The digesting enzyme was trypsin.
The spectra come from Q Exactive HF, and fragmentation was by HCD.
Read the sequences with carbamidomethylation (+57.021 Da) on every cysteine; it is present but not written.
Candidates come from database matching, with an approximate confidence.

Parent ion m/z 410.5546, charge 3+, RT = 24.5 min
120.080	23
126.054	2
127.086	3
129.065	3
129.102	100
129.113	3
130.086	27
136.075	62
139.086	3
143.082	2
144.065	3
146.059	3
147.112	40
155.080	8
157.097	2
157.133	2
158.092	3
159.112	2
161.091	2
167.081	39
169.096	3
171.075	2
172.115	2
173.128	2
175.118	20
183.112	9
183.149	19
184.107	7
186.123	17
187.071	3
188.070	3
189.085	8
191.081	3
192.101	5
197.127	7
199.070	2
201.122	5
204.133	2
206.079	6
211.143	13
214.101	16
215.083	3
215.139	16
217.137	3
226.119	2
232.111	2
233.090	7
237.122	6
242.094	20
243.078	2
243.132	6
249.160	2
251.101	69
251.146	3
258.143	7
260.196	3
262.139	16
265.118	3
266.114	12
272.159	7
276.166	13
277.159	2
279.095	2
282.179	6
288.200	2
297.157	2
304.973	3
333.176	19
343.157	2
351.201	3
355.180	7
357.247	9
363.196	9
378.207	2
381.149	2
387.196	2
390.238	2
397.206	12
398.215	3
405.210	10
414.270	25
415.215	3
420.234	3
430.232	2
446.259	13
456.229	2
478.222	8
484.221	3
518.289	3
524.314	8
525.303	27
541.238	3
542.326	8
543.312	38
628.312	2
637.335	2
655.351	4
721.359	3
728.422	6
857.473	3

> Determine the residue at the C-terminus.
K = lysine.

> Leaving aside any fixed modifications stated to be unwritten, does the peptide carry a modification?
No modifications to list.

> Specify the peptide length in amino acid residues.
11 residues in total.

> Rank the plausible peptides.
QMLEGKPLADK (confidence 0.99)

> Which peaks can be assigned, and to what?
y1 +K = 147.112; y2 +D = 262.139; y3 +A = 333.176; y4 +L = 446.259; y5 +P = 543.312; y5++ = 272.159; y7 +GK = 728.422; y8 +E = 857.473; y1-H2O = 129.102; y1-NH3 = 130.086; y5-H2O = 525.303; y8-H2O++ = 420.234; b2-H2O = 242.094; b2-NH3 = 243.078; b3-H2O = 355.180; b4-H2O = 484.221; b5-H2O = 541.238; a2 = 232.111; internal PLA = 282.179; internal PLAD = 397.206

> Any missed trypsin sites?
No site was missed.